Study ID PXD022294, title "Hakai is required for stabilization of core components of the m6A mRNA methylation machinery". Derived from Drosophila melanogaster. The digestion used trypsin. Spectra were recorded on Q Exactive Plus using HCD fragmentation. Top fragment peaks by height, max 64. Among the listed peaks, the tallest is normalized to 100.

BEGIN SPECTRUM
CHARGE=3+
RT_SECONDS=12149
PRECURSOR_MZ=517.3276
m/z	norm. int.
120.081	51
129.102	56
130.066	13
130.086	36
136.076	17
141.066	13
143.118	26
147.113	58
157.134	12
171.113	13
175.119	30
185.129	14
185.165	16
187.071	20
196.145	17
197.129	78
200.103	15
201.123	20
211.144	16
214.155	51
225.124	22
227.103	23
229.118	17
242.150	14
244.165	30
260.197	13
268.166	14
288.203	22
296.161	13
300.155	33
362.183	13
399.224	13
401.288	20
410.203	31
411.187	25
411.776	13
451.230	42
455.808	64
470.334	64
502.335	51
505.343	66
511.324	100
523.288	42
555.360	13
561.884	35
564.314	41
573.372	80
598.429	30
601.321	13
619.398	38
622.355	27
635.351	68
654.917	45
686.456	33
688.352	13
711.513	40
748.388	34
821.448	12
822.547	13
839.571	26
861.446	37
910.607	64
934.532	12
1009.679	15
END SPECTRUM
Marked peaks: 147.113: y(1), 260.197: y(2), 470.334: y(4), 598.429: y(5), 711.513: y(6), 839.571: y(7), 910.607: y(8), 455.808: y(8)^2, 1009.679: y(9), 505.343: y(9)^2, 561.884: y(10)^2, 619.398: y(11)^2, 654.917: y(12)^2, 242.150: b(2), 129.102: y(1)-H2O, 130.086: y(1)-NH3, 822.547: y(7)-NH3, 411.776: y(7)-NH3^2, 225.124: b(2)-NH3, 296.161: b(3)-NH3, 410.203: b(4)-H2O, 411.187: b(4)-NH3, 523.288: b(5)-H2O, 622.355: b(6)-H2O, 821.448: b(8)-H2O, 934.532: b(9)-H2O, 214.155: a(2), 511.324: p-H2O^3, 143.118: VA-CO internal, 157.134: LA-CO internal, 171.113: VA internal, 185.129: LA internal, 187.071: AD internal, 200.103: AQ internal, 201.123: DI-CO internal, 211.144: PL internal, 229.118: DI internal, 300.155: LAD internal, 399.224: ADIV internal
Interpretation: QLADIVAQLKPLIK
Certainty: 0.99
Modified residues: none | Formula: C72H128N18O19 | Monoisotopic mass: 1548.9603 Da | Mass error: +0.4 ppm | Explained intensity: 61% | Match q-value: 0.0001 | Protein's organism: Drosophila melanogaster | Observed mass: 1548.961 Da